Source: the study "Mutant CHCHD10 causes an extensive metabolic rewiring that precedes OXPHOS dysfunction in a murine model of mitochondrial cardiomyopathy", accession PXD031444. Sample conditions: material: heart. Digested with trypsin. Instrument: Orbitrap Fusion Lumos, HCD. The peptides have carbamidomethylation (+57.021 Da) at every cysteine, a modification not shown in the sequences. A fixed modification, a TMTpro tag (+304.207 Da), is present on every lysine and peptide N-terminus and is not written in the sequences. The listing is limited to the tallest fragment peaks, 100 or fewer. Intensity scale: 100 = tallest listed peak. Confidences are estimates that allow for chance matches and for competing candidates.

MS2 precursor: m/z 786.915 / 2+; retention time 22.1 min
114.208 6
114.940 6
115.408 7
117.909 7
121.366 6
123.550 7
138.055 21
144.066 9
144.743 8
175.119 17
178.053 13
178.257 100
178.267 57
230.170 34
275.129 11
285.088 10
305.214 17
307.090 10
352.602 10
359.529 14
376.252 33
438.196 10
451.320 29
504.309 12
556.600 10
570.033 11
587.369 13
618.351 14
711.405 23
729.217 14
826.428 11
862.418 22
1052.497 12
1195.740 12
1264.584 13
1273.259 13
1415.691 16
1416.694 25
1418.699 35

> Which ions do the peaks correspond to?
376.252 -> b1; 451.320 -> y1; 711.405 -> y3; 862.418 -> b5; 305.214 -> intact tag; 618.351 -> b3; 1052.497 -> y6-17; 504.309 -> b2; 826.428 -> y4

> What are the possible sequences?
AQNEDMEK
Match confidence: confident

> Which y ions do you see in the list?
y1, y3 and y4.

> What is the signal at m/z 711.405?
It is y3 at m/z 711.405: the last 3 residues (MEK), charge 1+.

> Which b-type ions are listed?
b1, b2, b3 and b5.